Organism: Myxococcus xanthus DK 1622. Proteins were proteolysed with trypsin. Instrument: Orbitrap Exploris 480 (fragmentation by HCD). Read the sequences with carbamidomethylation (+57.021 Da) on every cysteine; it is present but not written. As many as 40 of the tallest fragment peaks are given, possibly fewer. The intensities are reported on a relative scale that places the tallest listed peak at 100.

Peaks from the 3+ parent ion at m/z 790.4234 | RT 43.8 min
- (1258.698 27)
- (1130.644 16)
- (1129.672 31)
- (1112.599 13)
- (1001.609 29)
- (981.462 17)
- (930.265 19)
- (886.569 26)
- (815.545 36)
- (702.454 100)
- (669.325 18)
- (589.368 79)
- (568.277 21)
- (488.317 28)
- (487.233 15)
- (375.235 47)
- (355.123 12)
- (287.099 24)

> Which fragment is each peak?
287.099 b3
375.235 y3
488.317 y4
568.277 b6
589.368 y5
669.325 b7
702.454 y6
815.545 y7
886.569 y8
981.462 b10-NH3
1001.609 y9
1129.672 y10
1258.698 y11

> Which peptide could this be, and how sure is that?
* DGNPIATSELLEQDALLTLSIR (near certain)

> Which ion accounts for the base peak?
Peak m/z 702.454 -> y6: the last 6 residues (LTLSIR), charge 1+.